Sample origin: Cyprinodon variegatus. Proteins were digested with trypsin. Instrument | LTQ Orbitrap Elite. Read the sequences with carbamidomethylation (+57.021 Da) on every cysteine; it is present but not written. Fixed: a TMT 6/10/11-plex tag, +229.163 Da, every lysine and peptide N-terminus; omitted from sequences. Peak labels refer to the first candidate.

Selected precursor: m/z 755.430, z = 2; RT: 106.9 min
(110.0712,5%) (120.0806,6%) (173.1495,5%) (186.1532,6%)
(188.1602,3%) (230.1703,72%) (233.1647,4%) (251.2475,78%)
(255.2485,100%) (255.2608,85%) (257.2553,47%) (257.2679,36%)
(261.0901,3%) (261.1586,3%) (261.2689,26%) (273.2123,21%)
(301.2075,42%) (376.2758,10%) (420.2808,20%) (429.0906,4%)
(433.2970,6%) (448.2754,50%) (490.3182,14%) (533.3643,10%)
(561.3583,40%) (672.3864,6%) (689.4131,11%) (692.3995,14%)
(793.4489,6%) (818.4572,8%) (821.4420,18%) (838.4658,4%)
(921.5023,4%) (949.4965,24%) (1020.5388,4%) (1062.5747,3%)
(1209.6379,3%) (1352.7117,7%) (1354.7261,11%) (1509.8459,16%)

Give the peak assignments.
230.1703 -> cleaved tag, 448.2754 -> b(2), 301.2075 -> b(1), 561.3583 -> b(3), 949.4965 -> b(6), 273.2123 -> a(1), 420.2808 -> a(2), 821.4420 -> b(5), 1509.8459 -> precursor, 692.3995 -> b(4), 490.3182 -> y(3), 689.4131 -> y(5), 533.3643 -> a(3), 376.2758 -> y(1), 818.4572 -> y(6), 433.2970 -> y(2), 793.4489 -> a(5), 672.3864 -> y(5)-NH3, 120.0806 -> imm. F, 921.5023 -> a(6), 1020.5388 -> b(7), 1062.5747 -> y(8), 1209.6379 -> y(9)

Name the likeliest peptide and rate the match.
  AFIMEQAGGK (0.99)

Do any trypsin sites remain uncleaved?
No missed cleavages.

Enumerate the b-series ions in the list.
b1, b2, b3, b4, b5, b6 and b7.

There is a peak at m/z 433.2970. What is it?
That's y(2) at m/z 433.2970, in other words the last 2 residues (GK), charge 1+.

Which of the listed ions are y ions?
y1, y2, y3, y5, y6, y8 and y9.